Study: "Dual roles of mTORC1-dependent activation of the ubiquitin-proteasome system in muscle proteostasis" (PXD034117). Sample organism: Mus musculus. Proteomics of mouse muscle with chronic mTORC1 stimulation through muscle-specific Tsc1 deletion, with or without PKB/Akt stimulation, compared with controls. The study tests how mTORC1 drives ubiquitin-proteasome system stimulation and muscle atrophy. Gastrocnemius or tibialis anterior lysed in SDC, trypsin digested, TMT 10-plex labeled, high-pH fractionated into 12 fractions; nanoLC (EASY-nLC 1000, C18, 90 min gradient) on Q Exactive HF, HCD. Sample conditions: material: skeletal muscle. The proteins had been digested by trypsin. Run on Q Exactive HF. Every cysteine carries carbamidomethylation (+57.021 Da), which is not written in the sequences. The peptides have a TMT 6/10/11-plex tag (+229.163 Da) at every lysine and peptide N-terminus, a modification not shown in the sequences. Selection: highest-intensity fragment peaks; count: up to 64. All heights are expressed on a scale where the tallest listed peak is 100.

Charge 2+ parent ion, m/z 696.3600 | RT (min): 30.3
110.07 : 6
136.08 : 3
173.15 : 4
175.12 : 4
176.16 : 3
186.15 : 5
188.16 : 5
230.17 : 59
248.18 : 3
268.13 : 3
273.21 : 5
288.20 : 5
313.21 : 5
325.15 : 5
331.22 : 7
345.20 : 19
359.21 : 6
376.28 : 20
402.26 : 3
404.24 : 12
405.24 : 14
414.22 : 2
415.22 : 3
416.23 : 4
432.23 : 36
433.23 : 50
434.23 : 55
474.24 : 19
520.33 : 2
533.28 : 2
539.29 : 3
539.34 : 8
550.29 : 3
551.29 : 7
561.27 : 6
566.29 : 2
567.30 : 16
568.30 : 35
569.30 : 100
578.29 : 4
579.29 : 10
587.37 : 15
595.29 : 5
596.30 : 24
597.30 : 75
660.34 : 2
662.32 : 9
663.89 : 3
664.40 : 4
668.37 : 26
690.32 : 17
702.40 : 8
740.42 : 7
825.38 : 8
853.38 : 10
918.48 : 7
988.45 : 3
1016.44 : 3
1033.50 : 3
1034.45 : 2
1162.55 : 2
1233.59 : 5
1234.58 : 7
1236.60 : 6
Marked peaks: {"230.17": "cleaved tag", "331.22": "a1", "359.21": "b1", "376.28": "y1", "474.24": "b2", "918.48": "y5", "1016.44": "b6", "1033.50": "y6"}
Proposed peptide: EDFTM[Oxidation]M[Oxidation]K (likely)
Neutral mass: 1390.705 Da